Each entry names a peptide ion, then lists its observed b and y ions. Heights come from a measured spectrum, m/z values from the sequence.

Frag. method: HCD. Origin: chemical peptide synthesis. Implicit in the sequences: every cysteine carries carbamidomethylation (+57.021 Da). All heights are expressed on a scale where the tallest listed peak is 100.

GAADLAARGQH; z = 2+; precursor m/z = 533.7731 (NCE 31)
129.066 18 b2
156.077 100 y1
200.103 19 b3
315.130 22 b4
376.712 18 y7(2+)
434.225 15 y8(2+)
469.744 46 y9(2+)
497.258 15 y4
568.295 28 y5
639.332 48 y6
752.416 20 y7
867.443 31 y8
911.469 43 b10
938.480 15 y9

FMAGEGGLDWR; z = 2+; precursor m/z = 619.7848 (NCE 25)
175.119 2 y1
279.116 41 b2
350.153 13 b3
361.198 22 y2
407.175 3 b4
416.701 1 y7(2+)
445.212 1 y8(2+)
476.225 5 y3
480.730 10 y9(2+)
536.217 6 b5
546.251 8 y10(2+)
589.309 2 y4
593.239 1 b6
646.331 8 y5
703.352 36 y6
763.344 1 b8
832.395 10 y7
878.371 5 b9
889.416 39 y8
960.453 100 y9
1091.494 4 y10

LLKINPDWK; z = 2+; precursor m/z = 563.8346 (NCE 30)
147.113 13 y1
227.175 18 b2
333.192 79 y2
448.219 6 y3
450.751 19 y7(2+)
468.354 1 b4
507.293 30 y8(2+)
545.272 100 y4
582.397 30 b5
679.450 1 b6
794.477 7 b7
900.494 60 y7
980.556 2 b8
1013.578 11 y8

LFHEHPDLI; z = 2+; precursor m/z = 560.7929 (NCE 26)
132.102 7 y1
245.186 16 y2
261.160 9 b2
398.219 13 b3
430.717 50 y7(2+)
438.704 100 b7(2+)
457.266 36 y4
495.246 83 b8(2+)
504.251 25 y8(2+)
527.261 11 b4
594.325 6 y5
664.320 38 b5
723.367 9 y6
860.426 39 y7
876.400 26 b7
989.484 13 b8
1007.495 7 y8

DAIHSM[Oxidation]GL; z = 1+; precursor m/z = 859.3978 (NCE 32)
300.155 3 b3
336.159 5 y3
423.191 9 y4
437.214 100 b4
524.246 74 b5
560.250 77 y5
671.282 22 b6
673.334 11 y6
728.303 12 b7
744.371 6 y7

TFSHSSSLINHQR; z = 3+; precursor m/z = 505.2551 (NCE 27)
220.622 7 y3(2+)
249.123 14 b2
277.643 11 y4(2+)
303.178 11 y2
334.185 11 y5(2+)
440.236 14 y3
473.214 79 b4
521.275 25 y9(2+)
554.279 46 y4
589.805 29 y10(2+)
633.321 100 y11(2+)
667.363 11 y5
706.855 7 y12(2+)
734.310 11 b7
847.394 25 b8
1041.544 11 y9

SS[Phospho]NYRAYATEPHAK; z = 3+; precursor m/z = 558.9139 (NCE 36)
147.113 15 y1
218.150 25 y2
226.634 7 y4(2+)
255.038 3 b2
355.209 22 y3
452.262 100 y4
572.299 5 y10(2+)
581.304 11 y5
653.831 10 y11(2+)
682.352 31 y6
710.852 7 y12(2+)
753.389 23 y7
794.351 3 y13(2+)
916.452 4 y8
987.489 4 y9

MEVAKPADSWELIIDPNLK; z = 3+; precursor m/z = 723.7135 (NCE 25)
147.113 5 y1
260.197 2 y2
261.090 22 b2
350.205 2 y6(2+)
360.159 10 b3
406.747 2 y7(2+)
431.196 8 b4
463.289 4 y8(2+)
465.223 2 b9(2+)
471.293 59 y4
558.263 9 b10(2+)
559.291 8 b5
586.320 35 y5
622.784 60 b11(2+)
656.344 2 b6
679.326 23 b12(2+)
699.404 100 y6
721.880 3 y12(2+)
727.381 2 b7
735.869 6 b13(2+)
805.925 2 y14(2+)
812.488 60 y7
842.408 6 b8
905.491 5 y16(2+)
925.572 45 y8
929.440 14 b9
955.025 8 y17(2+)
1012.014 2 b18(2+)
1019.546 2 y18(2+)
1054.614 13 y9
1115.519 13 b10
1244.562 28 b11
1357.646 19 b12
1470.730 3 b13
1610.842 2 y14

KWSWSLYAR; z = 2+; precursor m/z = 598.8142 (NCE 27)
175.119 9 y1
246.156 3 y2
315.182 14 b2
402.214 7 b3
409.219 4 y3
522.303 6 y4
534.767 7 y8(2+)
588.293 3 b4
609.336 18 y5
795.415 23 y6
882.447 100 y7
1068.526 68 y8

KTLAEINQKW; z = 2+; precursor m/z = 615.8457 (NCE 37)
205.097 28 y1
230.150 33 b2
333.192 100 y2
343.234 22 b3
414.271 28 b4
461.251 17 y3
543.314 61 b5
575.294 33 y4
656.398 44 b6
688.378 17 y5
770.441 22 b7
817.420 11 y6
888.457 22 y7
898.499 17 b8
1001.541 17 y8
1102.589 11 y9

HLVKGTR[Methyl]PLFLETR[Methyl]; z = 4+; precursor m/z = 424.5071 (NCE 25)
189.135 6 y1
251.150 26 b2
266.658 7 y4(2+)
290.182 38 y2
339.550 12 b9(3+)
350.219 11 b3
388.573 18 b10(3+)
403.753 2 b7(2+)
419.225 91 y3
426.268 4 b11(3+)
508.822 41 b9(2+)
519.987 2 y13(3+)
532.309 42 y4
580.843 2 y9(2+)
582.356 100 b10(2+)
609.354 36 y10(2+)
638.898 17 b11(2+)
673.401 3 y11(2+)
679.377 3 y5

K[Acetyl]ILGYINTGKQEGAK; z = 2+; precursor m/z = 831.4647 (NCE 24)
147.113 7 y1
218.150 3 y2
275.171 15 y3
284.197 66 b2
397.281 35 b3
404.214 7 y4
454.302 9 b4
523.285 2 y10(2+)
532.273 7 y5
604.817 2 y11(2+)
617.366 23 b5
633.328 15 y12(2+)
660.367 2 y6
689.870 100 y13(2+)
717.389 14 y7
730.450 16 b6
746.412 13 y14(2+)
758.412 6 b14(2+)
818.437 15 y8
844.493 2 b7
932.480 47 y9
945.540 5 b8
1045.564 45 y10
1130.657 2 b10
1208.627 21 y11
1258.715 2 b11
1265.648 63 y12
1378.733 71 y13
1387.758 11 b12
1444.779 2 b13
1515.817 7 b14

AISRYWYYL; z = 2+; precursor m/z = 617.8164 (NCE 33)
132.102 18 y1
185.128 6 b2
295.165 34 y2
296.166 4 b5(2+)
428.262 10 b4
470.737 2 b7(2+)
552.269 1 b8(2+)
591.325 10 b5
777.404 44 b6
940.468 100 b7
963.472 2 y6
1050.504 26 y7
1103.531 21 b8